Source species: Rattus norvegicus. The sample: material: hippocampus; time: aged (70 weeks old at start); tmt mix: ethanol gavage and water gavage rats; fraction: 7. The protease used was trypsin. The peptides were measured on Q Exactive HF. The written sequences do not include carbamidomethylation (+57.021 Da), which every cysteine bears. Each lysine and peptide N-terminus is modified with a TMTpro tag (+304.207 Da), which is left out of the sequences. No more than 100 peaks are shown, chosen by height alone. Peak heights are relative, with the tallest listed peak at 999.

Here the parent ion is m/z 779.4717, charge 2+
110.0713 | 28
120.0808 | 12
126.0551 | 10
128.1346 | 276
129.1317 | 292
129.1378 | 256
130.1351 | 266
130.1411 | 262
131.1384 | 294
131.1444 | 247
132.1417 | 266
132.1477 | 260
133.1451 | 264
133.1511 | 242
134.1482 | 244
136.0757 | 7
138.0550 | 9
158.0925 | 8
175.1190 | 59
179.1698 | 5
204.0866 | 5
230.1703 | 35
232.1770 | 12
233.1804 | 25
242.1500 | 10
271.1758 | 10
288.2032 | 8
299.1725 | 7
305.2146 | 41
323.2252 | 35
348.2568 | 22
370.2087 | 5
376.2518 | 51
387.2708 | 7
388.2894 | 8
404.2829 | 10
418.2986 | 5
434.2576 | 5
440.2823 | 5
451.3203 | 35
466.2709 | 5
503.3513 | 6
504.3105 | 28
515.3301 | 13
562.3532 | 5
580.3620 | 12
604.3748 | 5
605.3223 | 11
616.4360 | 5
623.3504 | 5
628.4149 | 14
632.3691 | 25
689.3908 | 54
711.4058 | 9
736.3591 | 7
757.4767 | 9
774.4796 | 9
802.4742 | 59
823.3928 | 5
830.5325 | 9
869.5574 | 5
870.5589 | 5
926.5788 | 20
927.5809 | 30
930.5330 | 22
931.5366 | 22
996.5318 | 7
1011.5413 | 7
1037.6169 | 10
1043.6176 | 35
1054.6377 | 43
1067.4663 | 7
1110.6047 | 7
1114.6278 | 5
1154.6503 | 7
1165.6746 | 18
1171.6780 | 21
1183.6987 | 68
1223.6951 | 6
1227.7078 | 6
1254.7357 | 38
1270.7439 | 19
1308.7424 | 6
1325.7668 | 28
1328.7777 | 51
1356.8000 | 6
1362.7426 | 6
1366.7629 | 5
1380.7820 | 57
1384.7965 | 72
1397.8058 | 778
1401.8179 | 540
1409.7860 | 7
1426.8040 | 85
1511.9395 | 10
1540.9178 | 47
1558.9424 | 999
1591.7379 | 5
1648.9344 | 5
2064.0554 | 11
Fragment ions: 175.1190 is y1; 288.2032 is y2; 387.2708 is y3; 515.3301 is y4; 628.4149 is y5; 869.5574 is y7; 926.5788 is y8; 1054.6377 is y9; 376.2518 is b1; 504.3105 is b2; 632.3691 is b3; 689.3908 is b4; 802.4742 is b5; 930.5330 is b6; 1043.6176 is b7; 1171.6780 is b8; 1270.7439 is b9; 158.0925 is y1-NH3; 271.1758 is y2-NH3; 1037.6169 is y9-NH3; 1165.6746 is y10-NH3; 1154.6503 is b8-NH3; 348.2568 is a1; 604.3748 is a3; 774.4796 is a5; 305.2146 is tag ion; 128.1346 is tag reporter; 129.1317 is tag reporter; 129.1378 is tag reporter; 130.1351 is tag reporter; 130.1411 is tag reporter; 131.1384 is tag reporter; 131.1444 is tag reporter; 132.1417 is tag reporter; 132.1477 is tag reporter; 133.1451 is tag reporter; 133.1511 is tag reporter; 134.1482 is tag reporter; 870.5589 is y7 13C; 931.5366 is b6 13C
Peptide candidates: {"AQQGLQLQVLR": "90%"}
Chemical formula: C62[13C]7H121N19[15N]2O19; Precursor error: -2.2 ppm; Intensity explained: 54%; Backbone bonds with an ion: 10 of 10; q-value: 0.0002